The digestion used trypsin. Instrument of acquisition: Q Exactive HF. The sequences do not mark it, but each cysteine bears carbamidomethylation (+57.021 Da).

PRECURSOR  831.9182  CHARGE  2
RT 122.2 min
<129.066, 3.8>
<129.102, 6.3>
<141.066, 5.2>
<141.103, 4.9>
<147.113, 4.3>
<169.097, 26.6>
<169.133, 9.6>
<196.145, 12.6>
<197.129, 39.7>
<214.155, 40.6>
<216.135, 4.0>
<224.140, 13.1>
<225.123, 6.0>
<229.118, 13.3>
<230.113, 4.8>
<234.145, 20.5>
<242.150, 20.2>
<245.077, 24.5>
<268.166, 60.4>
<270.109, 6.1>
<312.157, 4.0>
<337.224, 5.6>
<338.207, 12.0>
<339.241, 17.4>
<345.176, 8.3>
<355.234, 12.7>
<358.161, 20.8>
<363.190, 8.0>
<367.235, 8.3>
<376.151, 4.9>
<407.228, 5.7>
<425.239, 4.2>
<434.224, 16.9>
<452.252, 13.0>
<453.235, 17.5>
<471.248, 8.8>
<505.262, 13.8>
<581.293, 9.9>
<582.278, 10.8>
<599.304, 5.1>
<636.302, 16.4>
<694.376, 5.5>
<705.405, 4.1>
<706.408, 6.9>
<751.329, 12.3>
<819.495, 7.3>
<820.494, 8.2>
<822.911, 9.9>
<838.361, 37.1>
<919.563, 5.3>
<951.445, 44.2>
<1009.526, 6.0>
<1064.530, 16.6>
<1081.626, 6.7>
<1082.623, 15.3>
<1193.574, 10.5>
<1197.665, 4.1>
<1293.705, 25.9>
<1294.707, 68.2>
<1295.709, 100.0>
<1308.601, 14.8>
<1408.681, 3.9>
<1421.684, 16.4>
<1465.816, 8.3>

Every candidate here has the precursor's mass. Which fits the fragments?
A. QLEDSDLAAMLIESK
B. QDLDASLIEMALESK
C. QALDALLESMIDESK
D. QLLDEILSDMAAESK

D.

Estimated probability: 0.99
Ions assigned: y1-H2O at 129.102; y1 at 147.113; a2 at 214.155; y2-H2O at 216.135; b2-H2O at 224.140; b2-NH3 at 225.123; int(LD) at 229.118; y2 at 234.145; b2 at 242.150; int(DE) at 245.077; b3-H2O at 337.224; b3-NH3 at 338.207; y3-H2O at 345.176; b3 at 355.234; int(LDE) at 358.161; y3 at 363.190; y4 at 434.224; b4-H2O at 452.252; b4-NH3 at 453.235; int(LLDE) at 471.248; y5 at 505.262; b5-H2O at 581.293; b5-NH3 at 582.278; b5 at 599.304; y6 at 636.302; b6-H2O at 694.376; y7 at 751.329; precursor-H2O^2 at 822.911; y8 at 838.361; y9 at 951.445; b9-H2O at 1009.526; y10 at 1064.530; y11 at 1193.574; y12 at 1308.601; y13 at 1421.684